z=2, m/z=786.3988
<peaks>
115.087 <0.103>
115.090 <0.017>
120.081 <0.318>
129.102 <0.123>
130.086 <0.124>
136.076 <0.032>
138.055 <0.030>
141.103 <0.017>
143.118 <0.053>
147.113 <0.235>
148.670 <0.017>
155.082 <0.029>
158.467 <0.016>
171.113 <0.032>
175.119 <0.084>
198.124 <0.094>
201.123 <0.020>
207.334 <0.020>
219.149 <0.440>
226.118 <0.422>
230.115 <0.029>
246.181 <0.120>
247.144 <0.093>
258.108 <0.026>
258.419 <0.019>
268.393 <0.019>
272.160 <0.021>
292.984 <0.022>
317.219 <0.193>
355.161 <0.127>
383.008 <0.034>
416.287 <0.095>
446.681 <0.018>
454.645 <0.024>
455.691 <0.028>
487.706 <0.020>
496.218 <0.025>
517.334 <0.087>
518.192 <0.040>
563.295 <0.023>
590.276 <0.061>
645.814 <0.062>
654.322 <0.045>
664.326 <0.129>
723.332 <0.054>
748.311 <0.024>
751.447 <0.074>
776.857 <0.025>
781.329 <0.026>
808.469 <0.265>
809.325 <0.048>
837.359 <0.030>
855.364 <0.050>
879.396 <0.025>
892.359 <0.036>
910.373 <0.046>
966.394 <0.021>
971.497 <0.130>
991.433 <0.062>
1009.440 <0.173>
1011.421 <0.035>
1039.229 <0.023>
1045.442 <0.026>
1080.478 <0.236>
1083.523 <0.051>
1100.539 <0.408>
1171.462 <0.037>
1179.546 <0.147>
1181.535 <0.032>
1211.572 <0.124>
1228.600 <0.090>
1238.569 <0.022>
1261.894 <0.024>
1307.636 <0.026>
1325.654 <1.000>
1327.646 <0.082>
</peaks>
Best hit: FVPQEM[Dioxidation]GPHTVAVK
Posterior probability: 90%
Modifications: dioxidation on M6
Formula: C70H110N18O21S
Calculated mass: 1570.7814 Da
Error: +1.1 ppm
Bonds covered: 11 of 13
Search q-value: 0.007
Protein: Filamin-C (FLNC, Q14315)
Position in protein: 2278-2291
Species: Homo sapiens
Neutral mass: 1570.783 Da
Order not fixed by the main ion series: F1-V2, P8-H9
Peak assignments:
ion	m/z
Imm-F	120.081
y1-18	129.102
y1-17	130.086
VA-28 internal	143.118
y1	147.113
GP internal	155.082
VA internal	171.113
PQ-28 internal	198.124
TV internal	201.123
a2	219.149
PQ internal	226.118
QE-28 internal	230.115
y2	246.181
b2	247.144
QE internal	258.108
TVA internal	272.160
y3	317.219
PQE internal	355.161
y4	416.287
y5	517.334
PQEM[Dioxidation] internal	518.192
y12-18(2+)	654.322
y7	751.447
y8	808.469
y9	971.497
y10-17	1083.523
y10	1100.539
y11-17	1211.572
y11	1228.600
y12-18	1307.636
y12	1325.654

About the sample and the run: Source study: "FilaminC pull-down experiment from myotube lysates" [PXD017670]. Organisms in this study: Homo sapiens and Mus musculus. Sample conditions: strain: C2 myotubes; material: myotube lysate pull-down eluate (gel band). The peptides come from proteins digested with trypsin. Instrument = Q Exactive. The peak lists were processed by MaxQuant, which moves fragments of known charge to their 1+ m/z.